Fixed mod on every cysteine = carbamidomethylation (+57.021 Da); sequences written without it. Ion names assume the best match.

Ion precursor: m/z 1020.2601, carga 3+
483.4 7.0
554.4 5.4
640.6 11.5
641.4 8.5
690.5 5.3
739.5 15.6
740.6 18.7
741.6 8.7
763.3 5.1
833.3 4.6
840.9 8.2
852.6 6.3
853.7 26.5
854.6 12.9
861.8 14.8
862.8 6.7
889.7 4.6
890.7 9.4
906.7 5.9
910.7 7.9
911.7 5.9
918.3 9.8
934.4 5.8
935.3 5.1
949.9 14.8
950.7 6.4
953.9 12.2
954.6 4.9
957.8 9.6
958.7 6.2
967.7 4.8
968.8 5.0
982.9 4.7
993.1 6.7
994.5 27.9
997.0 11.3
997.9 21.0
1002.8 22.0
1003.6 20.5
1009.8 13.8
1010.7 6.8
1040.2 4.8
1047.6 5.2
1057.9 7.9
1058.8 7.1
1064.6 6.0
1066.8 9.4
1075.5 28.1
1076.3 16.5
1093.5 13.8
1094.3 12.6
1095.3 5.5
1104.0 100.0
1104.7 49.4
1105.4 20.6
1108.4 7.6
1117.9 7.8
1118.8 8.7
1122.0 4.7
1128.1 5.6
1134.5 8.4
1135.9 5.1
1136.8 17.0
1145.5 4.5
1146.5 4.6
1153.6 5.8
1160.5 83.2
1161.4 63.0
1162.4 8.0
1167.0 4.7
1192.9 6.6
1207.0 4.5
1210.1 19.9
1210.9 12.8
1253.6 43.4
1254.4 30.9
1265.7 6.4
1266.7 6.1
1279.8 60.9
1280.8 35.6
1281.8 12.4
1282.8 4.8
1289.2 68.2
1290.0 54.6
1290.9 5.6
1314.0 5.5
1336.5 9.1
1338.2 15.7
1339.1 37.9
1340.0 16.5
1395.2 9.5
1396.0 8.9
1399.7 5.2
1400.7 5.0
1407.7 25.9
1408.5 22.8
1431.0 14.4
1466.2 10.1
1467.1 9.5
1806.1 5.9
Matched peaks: 967.7 [y9]; 861.8 [y17^2]; 918.3 [y18^2 +L]; 997.0 [y20^2 +SA]; 1075.5 [y22^2 +VG]; 1104.0 [y23^2 +G]; 1160.5 [y24^2 +L]; 1210.1 [y25^2 +V]; 1253.6 [y26^2 +S]; 1289.2 [y27^2 +A]; 1338.2 [y28^2 +V]; 1395.2 [y29^2 +L]; 483.4 [b5]; 554.4 [b6 +A]; 740.6 [b8 +SV]; 910.7 [b10 +LG]; 1009.8 [b11 +V]; 1153.6 [b13 +GS]; 968.8 [b22^2]; 1407.7 [b30^2]; 1279.8 [y27-H2O^2]; 953.9 [y19^2 or y30^3]; 741.6 [b8 M+1]; 911.7 [b10 M+1]; 1010.7 [b11 M+1]
First choice: KAALVASVLGVGSALGAQVVSGRPVPLSLDAR
Certainty: secure, 99%
Mods: none
Elemental formula: C135H236N40O40
Precursor error: -2.5 ppm
From protein: Flagellar associated protein (CHLRE_12g487700v5, A0A2K3D2B3)
Position in protein: 54-85
Measured neutral mass: 3057.758 Da

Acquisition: The sample comes from Chlamydomonas reinhardtii. Digest: trypsin. Fragment masses are of low resolution, good to about 0.5 m/z.